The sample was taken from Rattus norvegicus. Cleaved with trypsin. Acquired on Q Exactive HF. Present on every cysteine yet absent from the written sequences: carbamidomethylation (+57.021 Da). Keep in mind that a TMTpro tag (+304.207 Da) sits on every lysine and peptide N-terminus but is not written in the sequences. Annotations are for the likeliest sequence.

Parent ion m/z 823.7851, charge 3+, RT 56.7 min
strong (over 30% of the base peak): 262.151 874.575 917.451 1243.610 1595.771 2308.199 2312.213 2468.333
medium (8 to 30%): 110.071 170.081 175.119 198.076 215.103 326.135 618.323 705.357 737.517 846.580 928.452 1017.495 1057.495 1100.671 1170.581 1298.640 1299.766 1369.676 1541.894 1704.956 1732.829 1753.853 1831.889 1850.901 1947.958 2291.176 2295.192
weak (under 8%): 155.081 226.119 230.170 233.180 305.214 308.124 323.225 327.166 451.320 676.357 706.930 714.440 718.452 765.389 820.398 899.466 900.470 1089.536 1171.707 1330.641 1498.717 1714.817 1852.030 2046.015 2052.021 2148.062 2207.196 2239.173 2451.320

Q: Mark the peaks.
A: 175.119: y1, 262.151: y2, 618.323: y5, 765.389: y6, 928.452: y7, 1057.495: y8, 1170.581: y9, 1298.640: y10, 1369.676: y11, 1498.717: y12, 1595.771: y13, 1732.829: y14, 737.517: b1, 874.575: b2, 1100.671: b4, 1171.707: b5, 1299.766: b6, 706.930: b7 2+, 1541.894: b8, 1704.956: b9, 1852.030: b10, 1714.817: y14-H2O, 846.580: a2, 110.071: imm(H), 305.214: cleaved tag

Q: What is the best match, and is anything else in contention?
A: KHPEAQLEYFIQDSR
How sure: 0.99

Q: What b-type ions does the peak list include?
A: b1, b2, b4, b5, b6, b7, b8, b9 and b10.